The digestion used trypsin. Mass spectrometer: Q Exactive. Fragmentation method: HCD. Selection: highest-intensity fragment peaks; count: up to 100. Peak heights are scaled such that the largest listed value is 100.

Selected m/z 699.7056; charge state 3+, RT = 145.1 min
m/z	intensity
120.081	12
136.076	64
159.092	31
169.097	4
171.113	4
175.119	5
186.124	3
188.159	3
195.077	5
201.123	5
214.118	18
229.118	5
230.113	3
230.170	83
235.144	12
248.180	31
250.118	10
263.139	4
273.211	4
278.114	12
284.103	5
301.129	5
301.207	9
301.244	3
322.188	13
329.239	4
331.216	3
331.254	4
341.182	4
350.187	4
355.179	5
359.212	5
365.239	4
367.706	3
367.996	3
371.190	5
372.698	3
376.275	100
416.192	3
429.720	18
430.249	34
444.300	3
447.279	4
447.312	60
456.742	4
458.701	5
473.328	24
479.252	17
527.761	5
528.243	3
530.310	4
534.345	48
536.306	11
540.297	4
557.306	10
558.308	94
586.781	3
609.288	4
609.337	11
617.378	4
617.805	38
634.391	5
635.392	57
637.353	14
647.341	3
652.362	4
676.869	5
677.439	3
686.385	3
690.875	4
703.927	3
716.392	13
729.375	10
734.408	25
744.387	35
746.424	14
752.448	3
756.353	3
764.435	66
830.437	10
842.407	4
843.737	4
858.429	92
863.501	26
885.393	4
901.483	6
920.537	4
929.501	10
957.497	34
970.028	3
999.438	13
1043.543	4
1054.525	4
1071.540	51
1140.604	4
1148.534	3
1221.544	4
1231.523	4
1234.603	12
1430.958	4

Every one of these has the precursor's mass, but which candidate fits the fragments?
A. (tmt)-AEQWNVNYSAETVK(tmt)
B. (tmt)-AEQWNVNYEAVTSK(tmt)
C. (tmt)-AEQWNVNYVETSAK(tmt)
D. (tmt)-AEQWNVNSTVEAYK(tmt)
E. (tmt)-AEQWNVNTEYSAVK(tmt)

Option C: (tmt)-AEQWNVNYVETSAK(tmt). Counting the matched b and y ions gives 11 for A, 11 for B, 15 for C, 9 for D and 9 for E.

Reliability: 0.99
Fragment assignments: 376.275 y1 | 447.312 y2 | 534.345 y3 | 635.392 y4 | 764.435 y5 | 863.501 y6 | 1140.604 y8 | 301.207 b1 | 430.249 b2 | 558.308 b3 | 744.387 b4 | 858.429 b5 | 957.497 b6 | 1071.540 b7 | 1234.603 b8 | 617.378 y4-H2O | 746.424 y5-H2O | 540.297 b3-H2O | 273.211 a1 | 530.310 a3 | 716.392 a4 | 830.437 a5 | 929.501 a6 | 1043.543 a7 | 186.124 internal NV-CO | 201.123 internal VE-CO | 214.118 internal NV | 229.118 internal VE | 235.144 internal YV-CO | 250.118 internal NY-CO | 263.139 internal YV | 278.114 internal NY | 301.129 internal WN | 136.076 imm(Y) | 159.092 imm(W) | 230.170 cleaved tag